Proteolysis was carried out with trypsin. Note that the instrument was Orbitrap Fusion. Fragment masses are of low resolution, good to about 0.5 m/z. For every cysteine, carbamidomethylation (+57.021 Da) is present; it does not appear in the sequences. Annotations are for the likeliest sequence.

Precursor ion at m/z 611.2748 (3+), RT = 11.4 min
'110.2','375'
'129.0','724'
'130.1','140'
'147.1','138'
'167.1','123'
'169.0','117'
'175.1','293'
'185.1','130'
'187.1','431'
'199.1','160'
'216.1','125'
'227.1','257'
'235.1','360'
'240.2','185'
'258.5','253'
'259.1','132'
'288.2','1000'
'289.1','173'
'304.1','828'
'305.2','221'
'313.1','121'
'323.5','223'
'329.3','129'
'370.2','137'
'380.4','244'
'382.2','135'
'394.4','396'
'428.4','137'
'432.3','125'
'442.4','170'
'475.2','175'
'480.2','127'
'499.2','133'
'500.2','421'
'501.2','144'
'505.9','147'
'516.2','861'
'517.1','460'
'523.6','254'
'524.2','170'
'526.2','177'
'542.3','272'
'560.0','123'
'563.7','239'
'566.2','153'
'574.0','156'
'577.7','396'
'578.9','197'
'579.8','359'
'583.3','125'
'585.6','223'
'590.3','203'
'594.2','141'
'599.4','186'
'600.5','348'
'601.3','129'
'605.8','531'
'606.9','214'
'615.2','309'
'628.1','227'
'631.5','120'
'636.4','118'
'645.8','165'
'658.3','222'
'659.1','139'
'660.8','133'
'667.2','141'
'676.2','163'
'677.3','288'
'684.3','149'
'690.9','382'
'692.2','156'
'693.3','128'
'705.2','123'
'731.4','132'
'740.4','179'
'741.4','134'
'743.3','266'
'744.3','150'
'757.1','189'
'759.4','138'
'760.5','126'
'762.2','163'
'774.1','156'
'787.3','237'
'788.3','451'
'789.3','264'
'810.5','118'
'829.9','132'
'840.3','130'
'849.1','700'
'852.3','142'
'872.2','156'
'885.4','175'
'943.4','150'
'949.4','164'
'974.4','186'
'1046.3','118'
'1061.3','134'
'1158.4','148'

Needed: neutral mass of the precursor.
1830.803 Da, where the mass equals 3 times (m/z − 1.00728).

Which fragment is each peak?
- y1, 175.1
- y2, 304.1
- b4-NH3 or y4-NH3, 499.2
- y4 or b4, 516.2
- y10^2+, 594.2
- y5, 615.2
- y6, 743.3
- y6 M+1, 744.3
- y13^2+, 787.3
- y14^2+, 852.3
- y8, 943.4

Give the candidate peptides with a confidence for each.
QMQKEEDAEQVPDER, 99%